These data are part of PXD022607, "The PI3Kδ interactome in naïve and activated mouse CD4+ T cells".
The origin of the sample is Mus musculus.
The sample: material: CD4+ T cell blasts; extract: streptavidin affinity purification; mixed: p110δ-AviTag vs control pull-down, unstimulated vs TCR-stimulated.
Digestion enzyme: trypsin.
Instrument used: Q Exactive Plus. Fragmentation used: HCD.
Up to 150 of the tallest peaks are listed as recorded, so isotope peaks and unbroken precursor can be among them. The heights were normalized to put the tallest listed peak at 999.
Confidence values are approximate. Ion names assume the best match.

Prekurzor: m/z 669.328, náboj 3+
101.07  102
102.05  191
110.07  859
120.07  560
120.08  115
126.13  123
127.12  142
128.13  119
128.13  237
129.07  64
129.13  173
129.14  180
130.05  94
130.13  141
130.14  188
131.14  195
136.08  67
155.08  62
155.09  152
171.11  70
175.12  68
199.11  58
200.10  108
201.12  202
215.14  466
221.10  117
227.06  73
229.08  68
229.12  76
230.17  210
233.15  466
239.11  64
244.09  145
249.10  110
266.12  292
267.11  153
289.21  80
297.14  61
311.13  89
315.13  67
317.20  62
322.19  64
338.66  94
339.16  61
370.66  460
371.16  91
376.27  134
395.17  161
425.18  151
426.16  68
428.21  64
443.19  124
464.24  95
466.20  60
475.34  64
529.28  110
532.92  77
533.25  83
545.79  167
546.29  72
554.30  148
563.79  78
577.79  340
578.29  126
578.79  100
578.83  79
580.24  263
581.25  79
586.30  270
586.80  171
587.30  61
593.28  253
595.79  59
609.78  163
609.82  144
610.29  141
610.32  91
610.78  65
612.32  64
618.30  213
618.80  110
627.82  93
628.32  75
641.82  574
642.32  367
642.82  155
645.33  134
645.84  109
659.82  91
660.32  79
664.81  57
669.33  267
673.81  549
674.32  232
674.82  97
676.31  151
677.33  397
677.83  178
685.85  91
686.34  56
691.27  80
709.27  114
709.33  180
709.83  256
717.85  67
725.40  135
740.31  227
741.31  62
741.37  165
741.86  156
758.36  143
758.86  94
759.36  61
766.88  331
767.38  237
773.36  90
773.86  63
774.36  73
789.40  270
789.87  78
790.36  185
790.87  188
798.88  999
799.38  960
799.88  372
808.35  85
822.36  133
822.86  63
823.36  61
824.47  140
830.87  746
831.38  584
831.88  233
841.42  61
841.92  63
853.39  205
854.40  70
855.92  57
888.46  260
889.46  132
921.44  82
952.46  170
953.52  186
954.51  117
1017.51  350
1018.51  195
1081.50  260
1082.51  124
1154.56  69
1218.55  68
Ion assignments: 101.07 Q immonium, 102.05 y1-H2O, 110.07 H immonium, 120.07 y1, 126.13 tag reporter, 127.12 tag reporter, 128.13 tag reporter, 128.13 tag reporter, 129.13 tag reporter, 129.14 tag reporter, 130.13 tag reporter, 130.14 tag reporter, 131.14 tag reporter, 215.14 y2-H2O, 230.17 intact tag, 233.15 y2, 289.21 a1, 315.13 int. AQD, 317.20 b1, 395.17 int. EHQ, 428.21 int. AQDI, 443.19 int. QAQD, 464.24 b2, 466.20 int. EHQA, 529.28 b3-CH4SO, 593.28 b3, 609.78 b8^2, 610.29 b8^2+i, 610.78 b8^2+2i, 664.81 b9-H2O^2, 669.33 precursor^3, 673.81 b9^2, 674.32 b9^2+i, 674.82 b9^2+2i, 676.31 b4-CH4SO, 709.33 b10^2, 709.83 b10^2+i, 740.31 b4, 741.31 b4+i, 773.36 b11^2, 773.86 b11^2+i, 774.36 b11^2+2i, 789.40 b5-CH4SO, 822.36 b12-NH3^2, 822.86 b12-NH3^2+i, 823.36 b12-NH3^2+2i, 830.87 b12^2, 831.38 b12^2+i, 831.88 b12^2+2i, 853.39 b5, 854.40 b5+i, 888.46 b6-CH4SO, 889.46 b6-CH4SO+i, 952.46 b6, 1017.51 b7-CH4SO, 1018.51 b7-CH4SO+i, 1081.50 b7, 1082.51 b7+i, 1154.56 b8-CH4SO, 1218.55 b8
Suggested sequence: [TMT6plex]-SM[Oxidation]EM[Oxidation]LVEHQAQDILT [99%]
Monoisotopic mass: 2004.9699 Da
Explained intensity: 47%
Bond coverage: 14 of 14
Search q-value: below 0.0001
Protein: 26S proteasome non-ATPase regulatory subunit 13 (Psmd13, Q9WVJ2)
Position in protein: 362-376
Order not shown by the fragments: none